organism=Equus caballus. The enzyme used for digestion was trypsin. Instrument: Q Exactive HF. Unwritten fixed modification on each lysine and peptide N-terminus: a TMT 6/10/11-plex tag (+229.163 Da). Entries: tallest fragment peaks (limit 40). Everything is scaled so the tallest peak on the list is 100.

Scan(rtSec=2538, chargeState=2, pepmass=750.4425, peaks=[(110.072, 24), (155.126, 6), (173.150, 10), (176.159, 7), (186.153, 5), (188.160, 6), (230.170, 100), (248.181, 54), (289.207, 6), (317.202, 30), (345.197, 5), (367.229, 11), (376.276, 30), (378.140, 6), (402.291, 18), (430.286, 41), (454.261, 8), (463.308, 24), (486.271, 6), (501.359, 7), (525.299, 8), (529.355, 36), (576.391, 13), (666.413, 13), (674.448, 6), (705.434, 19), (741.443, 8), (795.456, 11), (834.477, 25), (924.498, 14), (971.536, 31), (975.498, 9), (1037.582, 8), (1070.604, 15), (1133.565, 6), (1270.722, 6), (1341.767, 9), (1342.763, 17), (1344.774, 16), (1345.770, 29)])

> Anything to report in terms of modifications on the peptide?
No, nothing to report.

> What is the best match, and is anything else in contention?
SIVHEEISK
Reliability: confident

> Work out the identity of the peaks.
imm H = 110.072, intact tag = 230.170, a1+ = 289.207, b1+ = 317.202, y1+ = 376.276, a2+ = 402.291, b2+ = 430.286, y2+ = 463.308, y6++ = 486.271, a3+ = 501.359, b3+ = 529.355, y3+ = 576.391, b4+ = 666.413, y4+ = 705.434, parent-H2O++ = 741.443, b5+ = 795.456, y5+ = 834.477, b6+ = 924.498, y6+ = 971.536, b7+ = 1037.582, y7+ = 1070.604